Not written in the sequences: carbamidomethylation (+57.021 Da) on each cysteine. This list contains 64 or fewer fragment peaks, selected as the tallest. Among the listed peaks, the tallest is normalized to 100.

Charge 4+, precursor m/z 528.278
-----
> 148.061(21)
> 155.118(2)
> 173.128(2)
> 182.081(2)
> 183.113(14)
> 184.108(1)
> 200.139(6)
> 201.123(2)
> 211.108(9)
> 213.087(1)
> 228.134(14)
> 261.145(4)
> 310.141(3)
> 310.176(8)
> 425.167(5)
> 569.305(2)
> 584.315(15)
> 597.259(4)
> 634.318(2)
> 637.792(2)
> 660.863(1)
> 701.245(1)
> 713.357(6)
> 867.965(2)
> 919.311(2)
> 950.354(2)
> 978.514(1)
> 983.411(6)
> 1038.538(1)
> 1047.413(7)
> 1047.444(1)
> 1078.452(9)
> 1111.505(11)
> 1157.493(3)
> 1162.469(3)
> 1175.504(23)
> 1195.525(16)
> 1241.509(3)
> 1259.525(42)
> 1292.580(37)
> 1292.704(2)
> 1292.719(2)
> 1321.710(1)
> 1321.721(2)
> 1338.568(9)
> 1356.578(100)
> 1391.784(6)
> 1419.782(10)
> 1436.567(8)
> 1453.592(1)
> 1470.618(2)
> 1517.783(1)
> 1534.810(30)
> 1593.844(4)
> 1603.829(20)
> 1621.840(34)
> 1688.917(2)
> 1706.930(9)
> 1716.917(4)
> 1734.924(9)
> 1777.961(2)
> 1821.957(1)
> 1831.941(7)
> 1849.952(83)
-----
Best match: RAIAGDEHKRSVVDSLDIE [0.99]
Molecular formula: C88H148N28O32; Theoretical neutral mass: 2109.0814 Da; Bonds covered: 10 of 18; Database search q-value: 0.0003; Species: Homo sapiens
Matched peaks: y1 (148.061), y2 (261.145), b6 (584.315), b12++ (660.863), b7 (713.357), b16++ (867.965), b9 (978.514), a13 (1391.784), b13 (1419.782), b14-NH3 (1517.783), b14 (1534.810), a15 (1593.844), b15-H2O (1603.829), b15 (1621.840), a16 (1706.930), b16-H2O (1716.917), b16 (1734.924), a17 (1821.957), b17-H2O (1831.941), b17 (1849.952)

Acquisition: The biological source of the sample is Homo sapiens. The sample: strain: HEK 293T cells (expression host); material: purified recombinant Sgk3 protein; extract: GluC digest. The sample was digested using Glu-C. Tandem mass spectra were obtained on Q Exactive. Charge deconvolution was applied to those fragments whose charge was readable.